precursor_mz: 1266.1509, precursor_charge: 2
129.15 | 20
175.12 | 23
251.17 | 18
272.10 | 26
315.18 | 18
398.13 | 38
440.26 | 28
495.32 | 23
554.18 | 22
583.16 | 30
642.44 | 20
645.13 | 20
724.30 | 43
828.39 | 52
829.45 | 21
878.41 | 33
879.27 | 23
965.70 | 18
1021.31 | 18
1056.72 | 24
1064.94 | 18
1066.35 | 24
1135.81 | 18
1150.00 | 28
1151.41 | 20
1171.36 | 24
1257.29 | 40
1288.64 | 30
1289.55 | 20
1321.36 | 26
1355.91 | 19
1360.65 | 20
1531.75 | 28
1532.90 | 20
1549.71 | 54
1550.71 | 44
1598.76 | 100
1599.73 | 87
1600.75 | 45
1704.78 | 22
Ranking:
#1 KGPLVFGEPIAASLGTDGTHYWSK, good
Mods: none
Elemental formula: C117H175N29O34
Calculated monoisotopic mass: 2530.2856 Da
Precursor mass error: +0.6 ppm
Intensity explained: 25%
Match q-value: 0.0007
From protein: Dihydropyrimidinase-related protein 1 (Crmp1, P97427)
Position in protein: 270-293
Measured neutral mass: 2530.287 Da
Residues the ladder does not order: K1-V5, G7-E8, P9-L14, G15-D17, G18-H20, W22-K24
Fragment ions: y4 583.16, y7 878.41, y10 1151.41, b5 495.32, b6 642.44, b8 828.39, b21++ 1056.72, y1-H2O 129.15, p-H2O++ 1257.29, b8 13C 829.45, y7 13C 879.27

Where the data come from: Digest: trypsin. The spectra come from Orbitrap Fusion, and fragmentation was by HCD. Expect fragment mass errors of up to 0.5 m/z.